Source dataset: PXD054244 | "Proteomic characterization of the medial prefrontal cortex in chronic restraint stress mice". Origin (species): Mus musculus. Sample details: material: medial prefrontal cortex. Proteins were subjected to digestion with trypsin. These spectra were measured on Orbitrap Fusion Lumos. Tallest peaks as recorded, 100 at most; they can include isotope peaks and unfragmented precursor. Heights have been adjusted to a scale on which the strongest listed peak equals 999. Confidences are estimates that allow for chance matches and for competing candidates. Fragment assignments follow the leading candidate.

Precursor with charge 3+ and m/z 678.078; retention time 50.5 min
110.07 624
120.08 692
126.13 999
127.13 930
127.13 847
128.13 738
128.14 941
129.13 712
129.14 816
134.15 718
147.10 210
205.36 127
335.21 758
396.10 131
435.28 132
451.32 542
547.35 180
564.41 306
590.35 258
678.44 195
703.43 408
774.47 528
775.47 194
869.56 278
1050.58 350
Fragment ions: 451.32 -> y(1) +K[TMTpro], 564.41 -> y(2) +I, 869.56 -> y(5) +PAH, 435.28 -> y(5) 2+, 590.35 -> b(3) +[TMTpro]-DLG, 703.43 -> b(4) +L, 774.47 -> b(5) +A, 1050.58 -> b(7) +FE, 110.07 -> Imm-H, 120.08 -> Imm-F, 126.13 -> reporter, 127.13 -> reporter, 127.13 -> reporter, 128.13 -> reporter, 128.14 -> reporter, 129.13 -> reporter, 129.14 -> reporter, 134.15 -> reporter, 775.47 -> b(5) M+1
Peptide: [TMTpro]-DLGLAFEIPAHIK[TMTpro] - 0.99
Modifications: a TMTpro tag on the N-terminus and a TMTpro tag on K13
Formula: C83[13C]14H156N18[15N]4O24
Explained intensity: 87%
Residues whose order the peaks leave open: D1-G3, F6-E7, P9-H11